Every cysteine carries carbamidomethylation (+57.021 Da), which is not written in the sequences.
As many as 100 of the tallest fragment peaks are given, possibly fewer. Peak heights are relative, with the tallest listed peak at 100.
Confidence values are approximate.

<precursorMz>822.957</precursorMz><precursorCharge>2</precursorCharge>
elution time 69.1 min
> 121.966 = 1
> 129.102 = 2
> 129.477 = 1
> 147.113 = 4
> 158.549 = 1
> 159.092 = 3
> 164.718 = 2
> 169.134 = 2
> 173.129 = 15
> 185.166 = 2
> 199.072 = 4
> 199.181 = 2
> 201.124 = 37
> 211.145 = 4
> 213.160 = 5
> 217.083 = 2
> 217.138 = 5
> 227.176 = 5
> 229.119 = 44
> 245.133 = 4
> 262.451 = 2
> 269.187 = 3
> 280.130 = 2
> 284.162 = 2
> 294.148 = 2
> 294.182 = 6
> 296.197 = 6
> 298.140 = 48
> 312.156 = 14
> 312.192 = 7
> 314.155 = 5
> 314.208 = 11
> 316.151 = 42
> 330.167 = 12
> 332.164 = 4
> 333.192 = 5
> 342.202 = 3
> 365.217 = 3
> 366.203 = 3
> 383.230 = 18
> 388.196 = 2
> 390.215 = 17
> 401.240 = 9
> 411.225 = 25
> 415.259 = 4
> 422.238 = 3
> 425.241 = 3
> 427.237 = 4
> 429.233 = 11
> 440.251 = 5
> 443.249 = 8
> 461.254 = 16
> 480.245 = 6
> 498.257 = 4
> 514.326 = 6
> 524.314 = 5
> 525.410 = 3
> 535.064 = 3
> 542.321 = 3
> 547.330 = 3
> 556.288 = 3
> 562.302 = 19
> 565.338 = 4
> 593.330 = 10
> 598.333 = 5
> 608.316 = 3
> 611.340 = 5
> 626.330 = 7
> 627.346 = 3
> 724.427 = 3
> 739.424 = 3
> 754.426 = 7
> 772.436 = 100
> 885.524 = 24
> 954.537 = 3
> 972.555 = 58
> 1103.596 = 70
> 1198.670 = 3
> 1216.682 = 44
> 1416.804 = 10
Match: VESILMSLPLTAGWK [0.99]
Mods: none
Matched intensity: 86%
Cleavages seen: 12 of 14
Ion assignments:
y1-18: 129.102
y1: 147.113
imm(W): 159.092
internal-ES-18: 199.072
internal-IL-28: 199.181
a2: 201.124
internal-LP: 211.145
internal-ES: 217.083
internal-LM-28: 217.138
internal-IL: 227.176
b2: 229.119
internal-LM: 245.133
internal-PLT-18: 294.182
internal-SIL-18: 296.197
b3-18: 298.140
internal-ESI-18: 312.156
internal-PLT: 312.192
internal-LMS-18: 314.155
internal-SIL: 314.208
b3: 316.151
internal-ESI: 330.167
internal-LMS: 332.164
y2: 333.192
internal-PLTA: 383.230
y3: 390.215
a4: 401.240
b4-18: 411.225
b4: 429.233
internal-PLTAG: 440.251
internal-ESIL: 443.249
y4: 461.254
a5: 514.326
b5-18: 524.314
b5: 542.321
y5: 562.302
internal-PLTAGW: 626.330
y7-18: 754.426
y7: 772.436
y8: 885.524
y9-18: 954.537
y9: 972.555
y10: 1103.596
y11-18: 1198.670
y11: 1216.682
y13: 1416.804

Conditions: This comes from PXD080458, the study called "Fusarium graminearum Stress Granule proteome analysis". Sample species: Fusarium graminearum. Experimental condition: extract: stress granule-enriched fraction. Digestion: trypsin. What were the spectra measured on? Q Exactive.